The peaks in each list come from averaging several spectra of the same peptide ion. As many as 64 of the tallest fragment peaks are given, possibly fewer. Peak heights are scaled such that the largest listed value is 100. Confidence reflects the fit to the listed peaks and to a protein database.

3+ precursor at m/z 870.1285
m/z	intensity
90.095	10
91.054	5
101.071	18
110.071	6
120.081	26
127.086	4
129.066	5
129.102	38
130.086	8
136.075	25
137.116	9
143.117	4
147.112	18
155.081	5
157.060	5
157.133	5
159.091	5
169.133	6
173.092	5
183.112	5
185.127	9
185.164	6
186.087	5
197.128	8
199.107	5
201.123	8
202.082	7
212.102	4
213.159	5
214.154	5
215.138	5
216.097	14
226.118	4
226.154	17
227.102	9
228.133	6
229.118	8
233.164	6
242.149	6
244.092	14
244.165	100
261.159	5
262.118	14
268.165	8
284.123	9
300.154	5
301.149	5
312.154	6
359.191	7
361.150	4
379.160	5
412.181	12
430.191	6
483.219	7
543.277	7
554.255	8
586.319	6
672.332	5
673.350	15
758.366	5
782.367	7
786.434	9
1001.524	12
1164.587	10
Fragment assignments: {"147.112": "y1", "244.165": "y2", "359.191": "y3", "586.319": "y5", "673.350": "y6", "786.434": "y7", "1001.524": "y9", "1164.587": "y10", "173.092": "b2", "129.102": "y1-H2O", "130.086": "y1-NH3", "226.154": "y2-H2O", "155.081": "b2-H2O", "268.165": "b3-H2O", "284.123": "internal-PEG", "300.154": "internal-ALD", "361.150": "internal-YSQ-H2O", "379.160": "internal-YSQ", "412.181": "internal-PEGQ", "430.191": "internal-SNLD", "483.219": "internal-PEGQA", "554.255": "internal-PEGQAA", "101.071": "imm. Q", "136.075": "imm. Y"}
Ranked matches:
- ATLK[+8.0142]PEGQAALDQLYSQLSNLDPK (high, 90%)
Formula: C108[13C]6H186N28[15N]2O39; Theoretical neutral mass: 2607.3635 Da; Backbone bonds with an ion: 9 of 23; Residues the ladder does not order: A1-T2, L3-L14, S16-Q17, N20-L21

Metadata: The biological source of the sample is Escherichia coli. The peptide ions were fragmented by HCD.